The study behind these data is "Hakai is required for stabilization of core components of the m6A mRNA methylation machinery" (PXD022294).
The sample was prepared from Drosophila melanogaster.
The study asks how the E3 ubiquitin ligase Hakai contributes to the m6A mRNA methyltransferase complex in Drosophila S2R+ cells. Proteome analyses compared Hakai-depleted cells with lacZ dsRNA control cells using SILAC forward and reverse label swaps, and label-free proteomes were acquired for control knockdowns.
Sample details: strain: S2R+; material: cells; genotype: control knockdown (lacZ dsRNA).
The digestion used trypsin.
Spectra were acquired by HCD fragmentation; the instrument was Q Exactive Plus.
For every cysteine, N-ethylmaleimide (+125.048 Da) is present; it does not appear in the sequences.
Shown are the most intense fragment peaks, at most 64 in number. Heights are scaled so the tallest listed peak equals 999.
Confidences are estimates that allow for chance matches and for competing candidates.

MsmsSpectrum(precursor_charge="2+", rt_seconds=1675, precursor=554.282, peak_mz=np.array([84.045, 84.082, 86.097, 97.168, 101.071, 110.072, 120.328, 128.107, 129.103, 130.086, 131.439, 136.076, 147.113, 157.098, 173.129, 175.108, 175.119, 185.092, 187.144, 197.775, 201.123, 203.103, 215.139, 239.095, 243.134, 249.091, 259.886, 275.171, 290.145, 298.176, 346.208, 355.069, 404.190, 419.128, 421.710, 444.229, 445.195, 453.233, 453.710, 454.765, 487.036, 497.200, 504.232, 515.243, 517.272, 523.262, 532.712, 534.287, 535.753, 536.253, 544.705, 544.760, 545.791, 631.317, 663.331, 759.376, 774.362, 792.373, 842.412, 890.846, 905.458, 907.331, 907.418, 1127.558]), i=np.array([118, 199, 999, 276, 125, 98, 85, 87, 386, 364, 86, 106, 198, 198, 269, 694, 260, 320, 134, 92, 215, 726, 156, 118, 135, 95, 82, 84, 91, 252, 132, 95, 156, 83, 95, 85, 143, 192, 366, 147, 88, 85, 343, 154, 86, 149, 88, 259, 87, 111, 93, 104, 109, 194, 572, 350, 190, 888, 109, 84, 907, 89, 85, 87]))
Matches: {"TTIEETSAQK": "99%"}
Modified residues: none
Monoisotopic mass: 1106.5455 Da
Explained intensity: 59%
Protein: rRNA biogenesis protein RRP5 (Rrp5, Q9VC94)
Location: 1004-1013
Taxon: Drosophila melanogaster
Precursor neutral mass: 1106.549 Da
Residues whose order the peaks leave open: T6-S7
Interpreted peaks: {"147.11": "y1+ +K", "275.17": "y2+ +Q", "346.21": "y3+ +A", "534.29": "y5+ +TS", "663.33": "y6+ +E", "792.37": "y7+ +E", "905.46": "y8+ +I", "453.23": "y8++", "203.10": "b2+ +TT", "129.10": "y1-H2O+", "130.09": "y1-NH3+", "774.36": "y7-H2O+", "444.23": "y8-H2O++", "185.09": "b2-H2O+", "298.18": "b3-H2O+", "175.11": "a2+", "187.14": "int. TI-CO", "215.14": "int. TI", "243.13": "int. IE", "84.05": "Imm-E-H2O", "84.08": "Imm-K-NH3", "86.10": "Imm-L/I", "101.07": "Imm-Q"}
Likely interfering peptide: VTM[Oxidation]QNLNDR (2+, m/z 553.77): y1+ 175.12, b2+ 201.12, y2+ 290.15, y3+ 404.19, y4+ 517.27, y5+ 631.32, y6+ 759.38